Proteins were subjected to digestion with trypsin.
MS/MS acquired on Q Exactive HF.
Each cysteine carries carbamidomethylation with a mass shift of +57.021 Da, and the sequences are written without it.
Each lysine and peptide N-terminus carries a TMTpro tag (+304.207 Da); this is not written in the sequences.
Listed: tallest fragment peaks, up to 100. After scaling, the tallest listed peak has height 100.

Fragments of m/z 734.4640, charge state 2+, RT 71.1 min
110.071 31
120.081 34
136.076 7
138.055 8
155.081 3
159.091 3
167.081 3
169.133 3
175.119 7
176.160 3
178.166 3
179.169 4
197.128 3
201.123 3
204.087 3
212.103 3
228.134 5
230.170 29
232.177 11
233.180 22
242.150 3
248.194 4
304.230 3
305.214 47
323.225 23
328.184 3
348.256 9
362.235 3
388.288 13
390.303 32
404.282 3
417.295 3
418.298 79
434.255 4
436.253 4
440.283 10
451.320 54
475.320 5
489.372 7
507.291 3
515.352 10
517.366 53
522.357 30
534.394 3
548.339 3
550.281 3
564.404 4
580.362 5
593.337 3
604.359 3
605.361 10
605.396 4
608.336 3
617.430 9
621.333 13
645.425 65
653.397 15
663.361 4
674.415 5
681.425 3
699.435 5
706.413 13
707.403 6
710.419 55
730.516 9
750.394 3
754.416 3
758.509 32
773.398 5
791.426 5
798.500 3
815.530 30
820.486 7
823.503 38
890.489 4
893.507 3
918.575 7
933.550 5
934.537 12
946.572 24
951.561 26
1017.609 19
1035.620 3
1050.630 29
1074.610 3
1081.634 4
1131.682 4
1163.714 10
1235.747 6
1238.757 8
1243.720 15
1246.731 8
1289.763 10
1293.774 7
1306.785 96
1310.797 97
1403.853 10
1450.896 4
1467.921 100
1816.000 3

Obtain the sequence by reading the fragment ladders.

The precursor has m/z 734.4640 and charge 2+, which gives a neutral mass of 1466.913 Da.

Start at 19.018 (water plus a proton) and follow the y series from the C-terminus:
y1 451.320: +432.302 = K(+304.21)
y2 522.357: +71.037 = A
y3 653.397: +131.040 = M
y4 710.419: +57.022 = G
y5 823.503: +113.084 = L/I
y6 951.561: +128.058 = Q
y7 1050.630: +99.069 = V
What remains between the final y ion and the whole peptide (MH+)? 417.29 = L/I with the terminal +304.21

b series (read from the N-terminus; start 1.007, a proton):
b1 418.298: +417.291 = L/I with the terminal +304.21
b2 517.366: +99.068 = V
b3 645.425: +128.059 = Q
b4 758.509: +113.084 = L/I
b5 815.530: +57.021 = G
b6 946.572: +131.042 = M
b7 1017.609: +71.037 = A
Final b -> MH+ less water: 432.30 = K(+304.21)

Result: LVQLGMAK, 1466.914 Da (calculated). The steps do not tell L from I, so the letters chosen there are not shown by the ladders.

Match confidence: 99%
Marked peaks: 228.134 int(VQ) | 242.150 int(QL) | 305.214 tag ion | 390.303 a1 | 418.298 b1 | 451.320 y1 | 489.372 a2 | 517.366 b2 | 522.357 y2 | 617.430 a3 | 645.425 b3 | 653.397 y3 | 710.419 y4 | 730.516 a4 | 758.509 b4 | 798.500 b5-NH3 | 815.530 b5 | 823.503 y5 | 918.575 a6 | 934.537 y6-NH3 | 946.572 b6 | 951.561 y6 | 1017.609 b7 | 1050.630 y7 | 1467.921 prec